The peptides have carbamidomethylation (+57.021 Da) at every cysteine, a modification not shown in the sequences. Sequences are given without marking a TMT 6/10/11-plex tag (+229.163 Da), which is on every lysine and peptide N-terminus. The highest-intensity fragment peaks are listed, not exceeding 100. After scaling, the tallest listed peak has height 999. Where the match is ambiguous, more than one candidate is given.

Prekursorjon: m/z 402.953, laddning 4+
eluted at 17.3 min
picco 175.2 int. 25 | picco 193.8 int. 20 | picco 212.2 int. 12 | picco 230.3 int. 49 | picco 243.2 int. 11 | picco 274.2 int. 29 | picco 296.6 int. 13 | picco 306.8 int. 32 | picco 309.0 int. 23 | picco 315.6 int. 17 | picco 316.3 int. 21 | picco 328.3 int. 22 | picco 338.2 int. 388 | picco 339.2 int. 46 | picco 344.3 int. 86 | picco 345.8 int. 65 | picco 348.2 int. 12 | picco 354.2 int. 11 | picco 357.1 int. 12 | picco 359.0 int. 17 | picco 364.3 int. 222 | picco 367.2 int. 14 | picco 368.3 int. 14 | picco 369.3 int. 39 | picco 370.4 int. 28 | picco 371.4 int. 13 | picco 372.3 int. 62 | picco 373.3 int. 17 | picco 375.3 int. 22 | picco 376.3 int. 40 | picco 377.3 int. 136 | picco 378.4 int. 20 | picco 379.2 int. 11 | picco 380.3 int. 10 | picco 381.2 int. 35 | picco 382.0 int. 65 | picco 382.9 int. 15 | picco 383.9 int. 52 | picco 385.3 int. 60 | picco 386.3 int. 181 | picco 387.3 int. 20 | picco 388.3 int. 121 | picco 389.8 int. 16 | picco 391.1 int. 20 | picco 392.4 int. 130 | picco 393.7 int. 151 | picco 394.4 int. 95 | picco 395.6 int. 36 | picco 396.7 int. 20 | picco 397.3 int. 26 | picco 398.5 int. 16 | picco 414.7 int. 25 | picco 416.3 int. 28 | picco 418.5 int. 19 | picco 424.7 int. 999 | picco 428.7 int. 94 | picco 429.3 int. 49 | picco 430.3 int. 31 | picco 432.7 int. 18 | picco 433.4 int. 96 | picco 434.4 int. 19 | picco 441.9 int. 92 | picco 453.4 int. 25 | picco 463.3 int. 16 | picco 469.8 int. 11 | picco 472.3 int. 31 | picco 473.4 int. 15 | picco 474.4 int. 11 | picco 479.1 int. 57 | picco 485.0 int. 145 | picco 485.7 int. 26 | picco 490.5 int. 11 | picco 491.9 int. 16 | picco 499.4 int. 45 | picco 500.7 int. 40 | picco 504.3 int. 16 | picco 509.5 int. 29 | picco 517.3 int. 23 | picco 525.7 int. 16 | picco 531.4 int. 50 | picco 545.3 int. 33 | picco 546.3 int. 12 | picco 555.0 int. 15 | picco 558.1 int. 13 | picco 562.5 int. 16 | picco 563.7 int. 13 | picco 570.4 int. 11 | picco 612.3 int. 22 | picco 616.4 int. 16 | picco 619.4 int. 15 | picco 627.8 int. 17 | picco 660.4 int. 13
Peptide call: RPEDESGRDYR - very high
Modified residues: only the fixed ones
Molecular formula: C63[13C]4H106N21[15N]O24
Explained intensity: 44%
Cleavages seen: 5 of 10
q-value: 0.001
From protein: Regulator of nonsense transcripts 3B (UPF3B, Q9BZI7)
Residues: 336-346
Protein's organism: Homo sapiens
Neutral mass: 1607.783 Da
Stretches of unproven order: P2-D4, S6-D9
Peak identities:
y1 175.2
y2 338.2
y6++ 377.3
y7++ 441.9
b1 386.3
b4++ 364.3
b5++ 428.7
b9+++ 424.7
b1 iso1 387.3

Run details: The sample originates from Homo sapiens. Protease for the digest: trypsin. Instrument = Orbitrap Fusion Lumos; fragmentation = CID. Expect fragment mass errors of up to 0.5 m/z.